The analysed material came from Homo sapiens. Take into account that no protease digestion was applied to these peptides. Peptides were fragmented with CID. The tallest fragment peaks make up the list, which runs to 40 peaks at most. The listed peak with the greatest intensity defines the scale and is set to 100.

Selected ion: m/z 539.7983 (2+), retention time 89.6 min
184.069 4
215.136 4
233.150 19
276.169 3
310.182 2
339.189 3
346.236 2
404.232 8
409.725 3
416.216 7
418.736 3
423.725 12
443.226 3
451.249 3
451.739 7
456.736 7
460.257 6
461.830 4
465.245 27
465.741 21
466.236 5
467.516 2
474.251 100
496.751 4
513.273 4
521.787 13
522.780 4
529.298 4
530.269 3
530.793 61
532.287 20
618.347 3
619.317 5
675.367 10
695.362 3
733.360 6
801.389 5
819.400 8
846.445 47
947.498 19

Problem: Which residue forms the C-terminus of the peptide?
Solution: Leucine or isoleucine (L/I).

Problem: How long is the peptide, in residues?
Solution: 10 residues long.

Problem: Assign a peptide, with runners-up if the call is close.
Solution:
#1 KFQGASNLTL (confidence 99%)

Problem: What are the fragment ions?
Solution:
474.25 b9^2
530.79 precursor-H2O^2
846.45 b8
465.25 b9-H2O^2
465.74 b9-NH3^2
532.29 b5
947.50 b9
233.15 y2
423.73 b8^2
675.37 y7
404.23 b3
416.22 int SNLT
733.36 b7
619.32 b6
529.30 y5-H2O
215.14 y2-H2O
276.17 b2
618.35 y6
346.24 y3

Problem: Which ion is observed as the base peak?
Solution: mz=474.251; ion=b9^2; description=the first 9 residues (KFQGASNLT), charge 2+

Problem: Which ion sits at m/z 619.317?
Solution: At m/z 619.317: b6, corresponding to the first 6 residues (KFQGAS), charge 1+.